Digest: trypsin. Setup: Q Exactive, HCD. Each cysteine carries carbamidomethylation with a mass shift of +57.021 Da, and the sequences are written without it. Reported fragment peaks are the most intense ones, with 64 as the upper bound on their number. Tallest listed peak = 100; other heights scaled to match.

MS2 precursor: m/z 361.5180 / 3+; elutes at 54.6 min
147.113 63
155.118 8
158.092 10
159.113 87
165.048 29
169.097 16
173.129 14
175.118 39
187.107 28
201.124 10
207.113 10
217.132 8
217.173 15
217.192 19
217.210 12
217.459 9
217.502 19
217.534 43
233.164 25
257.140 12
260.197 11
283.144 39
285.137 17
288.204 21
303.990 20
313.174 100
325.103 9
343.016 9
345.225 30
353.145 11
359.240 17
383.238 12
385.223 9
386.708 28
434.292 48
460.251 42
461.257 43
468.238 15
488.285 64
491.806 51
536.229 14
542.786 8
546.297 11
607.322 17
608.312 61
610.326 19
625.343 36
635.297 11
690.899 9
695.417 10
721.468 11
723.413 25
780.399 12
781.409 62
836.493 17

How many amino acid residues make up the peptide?
The peptide has 8 residues.

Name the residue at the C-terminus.
Arginine [R].

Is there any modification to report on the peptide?
No reportable modification.

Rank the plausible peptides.
FYFHEALR
Probability correct: 99%

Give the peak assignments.
158.092 y_1-NH3, 175.118 y_1, 283.144 a_2, 288.204 y_2, 313.174 y_5²⁺, 359.240 y_3, 386.708 y_6²⁺, 468.238 y_7²⁺, 488.285 y_4, 607.322 y_5-H2O, 608.312 y_5-NH3, 625.343 y_5

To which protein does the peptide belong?
Telomeric repeat-binding factor 2 (TERF2, A0AAA9SI19), residues 101 to 108.